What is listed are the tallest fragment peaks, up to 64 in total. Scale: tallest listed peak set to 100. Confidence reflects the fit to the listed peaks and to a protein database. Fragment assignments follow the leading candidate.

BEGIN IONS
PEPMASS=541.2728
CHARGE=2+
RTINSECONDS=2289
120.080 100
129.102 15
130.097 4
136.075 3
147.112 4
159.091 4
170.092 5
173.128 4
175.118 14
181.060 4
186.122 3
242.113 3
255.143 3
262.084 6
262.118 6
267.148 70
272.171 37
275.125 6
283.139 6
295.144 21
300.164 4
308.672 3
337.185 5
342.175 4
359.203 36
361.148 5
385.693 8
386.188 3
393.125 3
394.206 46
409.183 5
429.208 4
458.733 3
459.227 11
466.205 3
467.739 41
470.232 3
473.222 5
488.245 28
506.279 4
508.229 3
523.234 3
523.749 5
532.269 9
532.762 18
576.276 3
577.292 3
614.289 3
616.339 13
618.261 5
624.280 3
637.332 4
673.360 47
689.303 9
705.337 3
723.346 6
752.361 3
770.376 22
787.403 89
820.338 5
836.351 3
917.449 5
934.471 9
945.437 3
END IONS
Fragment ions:
120.08: Imm-F
175.12: y1
186.12: internal GK
262.12: internal FN
267.15: a2
295.14: b2
300.16: internal NGK
308.67: y5²⁺
337.19: y6²⁺
342.18: y3-NH3
359.20: y3
385.69: y7-NH3²⁺
394.21: y7²⁺
409.18: b3
429.21: internal NGKE
458.73: y8-H2O²⁺
459.23: y8-NH3²⁺
466.21: b4
467.74: y8²⁺
470.23: y4-H2O
488.25: y4
532.27: parent-H2O²⁺
532.76: parent-NH3²⁺
616.34: y5
673.36: y6
705.34: b6-H2O
723.35: b6
770.38: y7-NH3
787.40: y7
917.45: y8-NH3
934.47: y8
ID: FFNGKEPSR (confidence 0.99)
Molecular formula: C49H72N14O14
Theoretical neutral mass: 1080.5352 Da
Intensity explained: 78%
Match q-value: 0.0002
Precursor neutral mass: 1080.531 Da
Termini: one end was not made by the enzyme

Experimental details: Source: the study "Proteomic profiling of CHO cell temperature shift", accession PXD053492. Source organism: Cricetulus griseus. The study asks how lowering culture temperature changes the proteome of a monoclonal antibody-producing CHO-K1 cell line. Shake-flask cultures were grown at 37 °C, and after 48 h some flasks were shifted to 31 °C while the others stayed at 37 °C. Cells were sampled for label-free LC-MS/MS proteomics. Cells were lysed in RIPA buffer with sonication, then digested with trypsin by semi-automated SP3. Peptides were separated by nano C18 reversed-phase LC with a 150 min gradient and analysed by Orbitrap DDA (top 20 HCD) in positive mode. Sample details: strain: CHO-K1 (monoclonal antibody producing); material: cells; medium: SFM-II; treatment: temperature shift to 31 °C. The proteins underwent trypsin digestion. Acquisition details: instrument Orbitrap Eclipse, fragmentation HCD.